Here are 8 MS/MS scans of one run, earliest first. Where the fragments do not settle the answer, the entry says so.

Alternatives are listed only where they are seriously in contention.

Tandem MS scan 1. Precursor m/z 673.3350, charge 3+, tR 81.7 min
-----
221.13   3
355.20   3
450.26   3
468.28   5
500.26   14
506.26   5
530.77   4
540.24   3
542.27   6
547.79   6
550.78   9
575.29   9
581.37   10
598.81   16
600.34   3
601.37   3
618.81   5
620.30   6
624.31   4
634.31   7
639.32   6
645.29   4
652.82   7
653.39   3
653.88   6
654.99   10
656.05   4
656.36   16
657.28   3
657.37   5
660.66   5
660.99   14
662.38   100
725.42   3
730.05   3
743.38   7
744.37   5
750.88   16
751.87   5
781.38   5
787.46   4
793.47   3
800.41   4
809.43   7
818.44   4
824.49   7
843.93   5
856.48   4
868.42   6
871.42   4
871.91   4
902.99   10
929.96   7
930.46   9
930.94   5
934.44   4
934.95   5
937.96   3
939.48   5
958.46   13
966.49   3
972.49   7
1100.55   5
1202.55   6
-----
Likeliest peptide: AALSTESFISAASFQETTR as its M+1 isotope (good)
Precursor neutral mass: 2016.983 Da (M+1 peak)
Ion assignments:
mz,ion
634.31,y5
868.42,y7
781.38,y6
506.26,y4
937.96,y17 2+

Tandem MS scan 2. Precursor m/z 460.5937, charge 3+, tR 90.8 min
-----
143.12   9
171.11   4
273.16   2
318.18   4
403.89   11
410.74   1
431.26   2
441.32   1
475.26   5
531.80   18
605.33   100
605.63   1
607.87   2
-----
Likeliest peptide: GLFLEAFREVAK (good)
Precursor neutral mass: 1378.759 Da
Ion assignments:
mz,ion
605.33,y10 2+
531.80,y9 2+
403.89,y10 3+
143.12,a2
475.26,y8 2+
171.11,b2
318.18,b3
431.26,b4
410.74,y7 2+

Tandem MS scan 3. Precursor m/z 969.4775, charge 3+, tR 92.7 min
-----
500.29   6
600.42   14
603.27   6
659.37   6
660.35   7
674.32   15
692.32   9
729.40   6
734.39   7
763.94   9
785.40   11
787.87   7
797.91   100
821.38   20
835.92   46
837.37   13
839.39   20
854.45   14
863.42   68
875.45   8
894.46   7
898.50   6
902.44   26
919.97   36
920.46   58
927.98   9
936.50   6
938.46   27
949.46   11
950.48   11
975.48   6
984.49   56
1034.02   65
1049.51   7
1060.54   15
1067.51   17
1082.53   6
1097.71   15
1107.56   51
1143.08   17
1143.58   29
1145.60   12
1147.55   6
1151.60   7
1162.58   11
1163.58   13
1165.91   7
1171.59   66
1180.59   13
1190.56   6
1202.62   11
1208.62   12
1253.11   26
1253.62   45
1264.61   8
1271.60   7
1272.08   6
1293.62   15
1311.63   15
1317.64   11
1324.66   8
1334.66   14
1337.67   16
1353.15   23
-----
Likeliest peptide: TVAEYGAFVEIMPGTTGLCHVSQLEPR as its M+1 isotope (good)
Precursor neutral mass: 2905.411 Da (M+1 peak)
Ion assignments:
mz,ion
797.91,y15 2+
863.42,y16 2+
1171.59,y22 2+
1034.02,y19 2+
920.46,b9-H2O
984.49,y18 2+
1107.56,y20 2+
1253.62,b24 2+ M+1
919.97,y17 2+
1143.58,y21 2+ M+1
938.46,b9
1253.11,b24 2+
902.44,y25 3+
1353.15,y25 2+
839.39,b8
821.38,b8-H2O
1067.51,b10
1143.08,y21 2+
674.32,b7-H2O
1311.63,b12
1293.62,b12-H2O
1163.58,b11-H2O M+1
1180.59,b11
1162.58,b11-H2O
1317.64,b25 2+
692.32,b7
1049.51,b10-H2O
603.27,b6-H2O
975.48,y18-H2O 2+
729.40,y6

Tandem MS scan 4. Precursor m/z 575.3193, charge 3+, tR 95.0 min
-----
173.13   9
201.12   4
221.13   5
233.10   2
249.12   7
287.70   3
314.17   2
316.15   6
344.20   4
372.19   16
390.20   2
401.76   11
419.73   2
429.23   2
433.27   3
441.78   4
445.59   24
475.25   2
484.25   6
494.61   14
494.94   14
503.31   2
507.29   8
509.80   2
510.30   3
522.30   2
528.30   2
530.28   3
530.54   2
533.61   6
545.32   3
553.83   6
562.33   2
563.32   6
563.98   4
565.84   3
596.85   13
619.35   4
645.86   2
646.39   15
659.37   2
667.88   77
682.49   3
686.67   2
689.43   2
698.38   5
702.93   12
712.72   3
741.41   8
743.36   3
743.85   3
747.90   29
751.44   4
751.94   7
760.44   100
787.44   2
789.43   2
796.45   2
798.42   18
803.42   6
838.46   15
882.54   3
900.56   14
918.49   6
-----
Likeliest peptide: ELFPMTPLGIIN(+0.98)HLK (tentative)
Precursor neutral mass: 1722.936 Da
Ion assignments:
mz,ion
667.88,y12 2+
445.59,y12 3+
372.19,b3-H2O
494.61,y13 3+
494.94,y13 3+ M+1
741.41,y13 2+
553.83,y10 2+
619.35,y11 2+
545.32,y10-NH3 2+
659.37,y12-NH3 2+
789.43,b14 2+
503.31,y9 2+
390.20,b3

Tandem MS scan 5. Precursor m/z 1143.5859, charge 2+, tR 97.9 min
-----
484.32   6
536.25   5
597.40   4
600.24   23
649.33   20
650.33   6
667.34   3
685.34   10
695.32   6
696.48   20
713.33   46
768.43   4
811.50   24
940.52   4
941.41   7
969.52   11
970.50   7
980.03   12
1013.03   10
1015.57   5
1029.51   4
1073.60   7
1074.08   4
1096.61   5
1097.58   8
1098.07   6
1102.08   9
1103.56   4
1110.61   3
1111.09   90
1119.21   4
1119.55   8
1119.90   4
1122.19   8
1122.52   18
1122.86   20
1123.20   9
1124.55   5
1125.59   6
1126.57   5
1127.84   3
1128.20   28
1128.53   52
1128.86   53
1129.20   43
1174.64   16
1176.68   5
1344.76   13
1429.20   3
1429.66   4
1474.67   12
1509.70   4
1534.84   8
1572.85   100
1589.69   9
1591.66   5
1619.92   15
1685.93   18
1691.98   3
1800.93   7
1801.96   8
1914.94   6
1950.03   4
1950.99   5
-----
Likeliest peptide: M(+15.99)LSHDLPMGLTFDDVILVPR as its M+1 isotope (firm)
Precursor neutral mass: 2285.157 Da (M+1 peak)
Ion assignments:
mz,ion
1572.85,y14
1111.09,prec-CH4SO 2+
713.33,b6
811.50,y7
600.24,b5
696.48,y6
649.33,b6-CH4SO
1685.93,y15
1174.64,y10
1344.76,y12
1474.67,b13
969.52,y17 2+
685.34,a6
1013.03,y18 2+
1589.69,b14
1073.60,y9
941.41,b8
1800.93,y16
484.32,y4
695.32,b6-H2O
1914.94,b17
536.25,b5-CH4SO
597.40,y5

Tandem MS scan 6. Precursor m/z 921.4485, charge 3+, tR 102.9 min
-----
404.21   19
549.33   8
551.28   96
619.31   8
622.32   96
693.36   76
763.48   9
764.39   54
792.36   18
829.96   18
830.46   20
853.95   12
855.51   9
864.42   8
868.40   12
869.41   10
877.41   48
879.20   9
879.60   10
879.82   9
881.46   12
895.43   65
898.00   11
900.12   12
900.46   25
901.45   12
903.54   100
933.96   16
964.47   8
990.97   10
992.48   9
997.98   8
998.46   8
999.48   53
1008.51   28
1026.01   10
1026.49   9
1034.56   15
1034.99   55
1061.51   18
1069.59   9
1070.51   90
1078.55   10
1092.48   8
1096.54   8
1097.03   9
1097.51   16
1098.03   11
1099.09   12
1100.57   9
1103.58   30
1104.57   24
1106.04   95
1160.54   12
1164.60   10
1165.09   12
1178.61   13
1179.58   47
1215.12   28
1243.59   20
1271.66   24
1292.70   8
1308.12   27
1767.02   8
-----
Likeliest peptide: SEIGYTGQRPMEYAGLIMAAAFQEK as its M+1 isotope (good)
Precursor neutral mass: 2761.324 Da (M+1 peak)
Ion assignments:
mz,ion
551.28,y4
622.32,y5
1106.04,b21 2+
1070.51,b20 2+
693.36,y6
895.43,y8
1034.99,b19 2+
764.39,y7
999.48,b18 2+
877.41,b16 2+
1179.58,b22 2+
1008.51,y9
1308.12,b24 2+
1104.57,y10-NH3
1243.59,b23 2+
404.21,y3
792.36,b14 2+
1061.51,b20-H2O 2+
1097.51,b21-NH3 2+
933.96,b17 2+
1178.61,y11
1098.03,y20-NH3 2+
990.97,b18-NH3 2+
1097.03,b21-H2O 2+
992.48,b9

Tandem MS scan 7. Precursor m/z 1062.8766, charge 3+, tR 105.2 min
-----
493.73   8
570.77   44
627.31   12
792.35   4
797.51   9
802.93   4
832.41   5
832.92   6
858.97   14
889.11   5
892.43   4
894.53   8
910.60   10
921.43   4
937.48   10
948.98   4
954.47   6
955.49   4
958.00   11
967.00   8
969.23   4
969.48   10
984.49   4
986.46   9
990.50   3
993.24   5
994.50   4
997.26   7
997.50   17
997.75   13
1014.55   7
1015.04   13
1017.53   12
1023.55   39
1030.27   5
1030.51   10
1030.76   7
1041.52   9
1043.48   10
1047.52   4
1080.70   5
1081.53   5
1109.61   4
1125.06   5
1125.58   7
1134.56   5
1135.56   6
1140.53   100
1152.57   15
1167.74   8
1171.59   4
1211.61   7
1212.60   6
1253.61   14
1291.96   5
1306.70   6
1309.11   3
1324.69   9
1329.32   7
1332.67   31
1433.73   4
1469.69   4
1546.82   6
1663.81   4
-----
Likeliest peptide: IFVFSNASAGSAPALLGLSELPGPPPEDFER as its M+1 isotope (good)
Precursor neutral mass: 3185.608 Da (M+1 peak)
Ion assignments:
mz,ion
1140.53,y10
570.77,y10 2+
1152.57,b12
1253.61,y11
627.31,y11 2+
1017.53,y19 2+
1043.48,y9
937.48,b9
986.46,y8
493.73,y8 2+
1135.56,b12-H2O M+1
1546.82,b16
1134.56,b12-H2O
1081.53,b11
1433.73,b15
994.50,b10
1469.69,y13
792.35,y6

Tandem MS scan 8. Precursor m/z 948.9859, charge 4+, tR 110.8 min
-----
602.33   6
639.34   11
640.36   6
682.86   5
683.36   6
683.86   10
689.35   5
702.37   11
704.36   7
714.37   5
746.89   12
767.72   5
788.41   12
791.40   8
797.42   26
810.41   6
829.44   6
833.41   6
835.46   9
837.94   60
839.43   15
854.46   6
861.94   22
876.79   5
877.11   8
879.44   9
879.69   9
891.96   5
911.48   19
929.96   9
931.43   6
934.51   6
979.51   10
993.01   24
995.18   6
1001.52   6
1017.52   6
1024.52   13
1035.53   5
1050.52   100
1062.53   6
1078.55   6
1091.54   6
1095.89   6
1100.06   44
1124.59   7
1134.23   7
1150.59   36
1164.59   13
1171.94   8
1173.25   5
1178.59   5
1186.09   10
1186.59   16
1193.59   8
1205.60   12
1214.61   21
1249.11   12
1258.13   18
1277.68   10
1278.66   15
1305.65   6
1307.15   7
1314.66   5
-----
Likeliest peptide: LFIDSQSYPLLSGATVDYVENLYGSGFAIKNPNAK as its M+1 isotope (good)
Precursor neutral mass: 3791.914 Da (M+1 peak)
Ion assignments:
mz,ion
1050.52,y19 2+
1100.06,y20 2+
1150.59,y21 2+
797.42,y15 2+
993.01,y18 2+
861.94,y16 2+
1214.61,y23 2+
911.48,y17 2+
1258.13,y24 2+
1186.59,y22 2+ M+1
1164.59,b10
1205.60,y23-H2O 2+
1249.11,y24-H2O 2+
788.41,y15-H2O 2+
683.86,y13 2+
1277.68,b11
1186.09,y22 2+
791.40,b7
704.36,b6
1091.54,y20-NH3 2+
602.33,y12 2+
1305.65,y25-H2O 2+
876.79,y25 3+
1314.66,y25 2+

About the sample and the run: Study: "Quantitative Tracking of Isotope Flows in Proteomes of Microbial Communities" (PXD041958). Sample conditions: organism: acid mine drainage microbial community; material: biofilm; time: time point 0; setting: laboratory bioreactor, 40 °C, aerobic. Digestion enzyme: trypsin. Acquisition: CID on LTQ Orbitrap Velos.